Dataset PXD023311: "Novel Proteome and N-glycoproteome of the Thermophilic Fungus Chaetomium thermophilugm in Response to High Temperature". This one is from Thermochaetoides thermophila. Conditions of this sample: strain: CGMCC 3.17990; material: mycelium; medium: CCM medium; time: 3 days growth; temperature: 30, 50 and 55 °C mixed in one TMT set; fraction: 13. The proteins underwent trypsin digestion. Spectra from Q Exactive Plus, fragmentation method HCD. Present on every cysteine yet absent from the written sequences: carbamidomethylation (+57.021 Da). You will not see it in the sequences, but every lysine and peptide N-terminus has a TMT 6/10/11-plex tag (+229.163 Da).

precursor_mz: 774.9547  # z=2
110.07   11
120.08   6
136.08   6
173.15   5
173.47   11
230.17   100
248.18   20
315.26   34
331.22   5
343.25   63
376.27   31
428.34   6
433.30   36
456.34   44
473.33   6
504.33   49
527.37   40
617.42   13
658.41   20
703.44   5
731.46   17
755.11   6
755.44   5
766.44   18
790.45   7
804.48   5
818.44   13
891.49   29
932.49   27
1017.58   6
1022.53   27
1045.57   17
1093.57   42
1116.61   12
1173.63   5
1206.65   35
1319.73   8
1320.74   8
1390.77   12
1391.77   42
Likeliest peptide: IIAMCNIAGK, probability 99%
Modified residues: only the fixed ones; Formula: C62[13C]8H123N15[15N]2O17S2; Calculated mass: 1547.8933 Da; Matched intensity: 81%; Bond coverage: 9 of 9; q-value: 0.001; Protein: Pyruvate kinase (CTHT_0017880, G0S2N6); Protein positions: 296-305; Neutral mass: 1547.895 Da; Residues whose order the peaks leave open: none
Matched peaks:
| m/z | ion |
|---|---|
| 376.27 | y1 |
| 433.30 | y2 |
| 504.33 | y3 |
| 617.42 | y4 |
| 731.46 | y5 |
| 891.49 | y6 |
| 1022.53 | y7 |
| 1093.57 | y8 |
| 1206.65 | y9 |
| 343.25 | b1 |
| 456.34 | b2 |
| 527.37 | b3 |
| 658.41 | b4 |
| 818.44 | b5 |
| 932.49 | b6 |
| 1045.57 | b7 |
| 1116.61 | b8 |
| 1173.63 | b9 |
| 315.26 | a1 |
| 428.34 | a2 |
| 790.45 | a5 |
| 1017.58 | a7 |
| 766.44 | prec-NH3++ |
| 230.17 | intact tag |